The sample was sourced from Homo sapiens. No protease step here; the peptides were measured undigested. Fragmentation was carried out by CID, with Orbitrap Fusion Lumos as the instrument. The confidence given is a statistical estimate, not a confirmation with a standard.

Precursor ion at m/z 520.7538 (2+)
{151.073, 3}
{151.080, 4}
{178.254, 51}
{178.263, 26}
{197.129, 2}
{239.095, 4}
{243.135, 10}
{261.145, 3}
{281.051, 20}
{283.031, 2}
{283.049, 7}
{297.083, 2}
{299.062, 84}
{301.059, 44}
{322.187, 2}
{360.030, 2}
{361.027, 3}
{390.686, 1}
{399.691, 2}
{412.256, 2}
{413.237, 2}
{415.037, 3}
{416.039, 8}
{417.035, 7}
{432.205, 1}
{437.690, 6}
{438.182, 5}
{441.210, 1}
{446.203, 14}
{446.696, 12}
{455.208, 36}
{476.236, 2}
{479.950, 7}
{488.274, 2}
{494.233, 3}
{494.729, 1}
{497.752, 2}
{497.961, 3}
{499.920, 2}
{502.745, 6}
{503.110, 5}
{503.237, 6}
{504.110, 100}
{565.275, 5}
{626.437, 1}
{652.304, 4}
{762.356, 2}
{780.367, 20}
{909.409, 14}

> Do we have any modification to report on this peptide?
No, none to report.

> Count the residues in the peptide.
Its length is 9 residues.

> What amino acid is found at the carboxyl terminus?
Leucine or isoleucine [L/I].

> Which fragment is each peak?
[(261.145, "y2"), (476.236, "y4"), (322.187, "b3"), (565.275, "b5"), (652.304, "b6"), (780.367, "b7"), (390.686, "b7++"), (909.409, "b8"), (455.208, "b8++"), (243.135, "y2-H2O"), (762.356, "b7-H2O"), (446.203, "b8-H2O++"), (446.696, "b8-NH3++"), (494.233, "internal-LHDQ")]

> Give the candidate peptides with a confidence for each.
- ALHDQSQEL, near certain

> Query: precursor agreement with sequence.
From the calculated m/z, 520.7540, an error of -0.4 ppm follows.

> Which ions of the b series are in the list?
b3, b5, b6, b7 and b8.

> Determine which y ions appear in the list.
y2 and y4.